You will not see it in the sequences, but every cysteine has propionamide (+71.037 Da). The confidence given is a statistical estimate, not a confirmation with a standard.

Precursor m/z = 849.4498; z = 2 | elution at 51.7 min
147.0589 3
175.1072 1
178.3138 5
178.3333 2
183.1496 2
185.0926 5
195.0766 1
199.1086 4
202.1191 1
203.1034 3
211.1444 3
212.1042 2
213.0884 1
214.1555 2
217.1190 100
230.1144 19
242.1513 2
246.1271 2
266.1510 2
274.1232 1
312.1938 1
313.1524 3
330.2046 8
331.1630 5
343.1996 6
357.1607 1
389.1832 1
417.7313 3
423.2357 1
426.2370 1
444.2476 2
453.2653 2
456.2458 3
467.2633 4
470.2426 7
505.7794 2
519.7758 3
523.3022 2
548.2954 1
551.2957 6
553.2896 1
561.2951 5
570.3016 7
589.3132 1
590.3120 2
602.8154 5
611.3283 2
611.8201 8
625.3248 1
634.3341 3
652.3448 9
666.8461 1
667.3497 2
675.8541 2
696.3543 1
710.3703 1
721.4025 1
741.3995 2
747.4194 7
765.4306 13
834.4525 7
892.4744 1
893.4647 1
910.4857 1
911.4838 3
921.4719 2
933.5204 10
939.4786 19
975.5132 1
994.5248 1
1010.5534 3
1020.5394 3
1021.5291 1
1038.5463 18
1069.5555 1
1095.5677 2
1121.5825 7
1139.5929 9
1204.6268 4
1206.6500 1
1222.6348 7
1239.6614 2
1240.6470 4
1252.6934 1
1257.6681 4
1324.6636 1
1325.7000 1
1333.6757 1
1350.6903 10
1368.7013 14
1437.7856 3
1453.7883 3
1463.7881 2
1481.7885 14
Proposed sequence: TQLAHTLCVTTQLPT (prob. 99%)
Formula: C73H124N20O24S
Monoisotopic mass: 1696.8818 Da
Intensity explained: 79%
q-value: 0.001
Observed mass: 1696.885 Da
Peptide ends: one end was not made by the enzyme
Annotated peaks:
175.11	int TT-CO
183.15	int LP-CO
185.09	int TT-H2O
199.11	y2-H2O
202.12	a2
203.10	int TT
211.14	int LP
212.10	b2-H2O
213.09	b2-NH3
214.16	int QL-CO
217.12	y2
230.11	b2
242.15	int QL
246.13	int CV-CO
274.12	int CV
312.19	y3-H2O
313.15	int TTQ-H2O
330.20	y3
331.16	int TTQ
343.20	b3
423.24	int LAHT
444.25	int TTQL
470.24	b8 2+
519.78	b9 2+
523.30	a5
551.30	b5
561.30	b10-H2O 2+
570.30	b10 2+
611.82	b11-H2O 2+
634.33	b6-H2O
652.34	b6
675.85	b12-H2O 2+
741.40	b13 2+
747.42	b7-H2O
765.43	b7
911.48	a8
921.47	b8-H2O
939.48	b8
1010.55	a9
1020.54	b9-H2O
1021.53	b9-NH3
1038.55	b9
1121.58	b10-H2O
1139.59	b10
1222.63	b11-H2O
1240.65	b11
1350.69	b12-H2O
1368.70	b12
1453.79	a13
1463.79	b13-H2O
1481.79	b13

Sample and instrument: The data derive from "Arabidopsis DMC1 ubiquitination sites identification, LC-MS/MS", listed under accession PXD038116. The sample: organism: Arabidopsis thaliana; material: recombinant DMC1 protein purified from Escherichia coli; treatment: in vitro ubiquitination assay. The peptides come from proteins digested with trypsin. What were the spectra measured on? Orbitrap Fusion Lumos.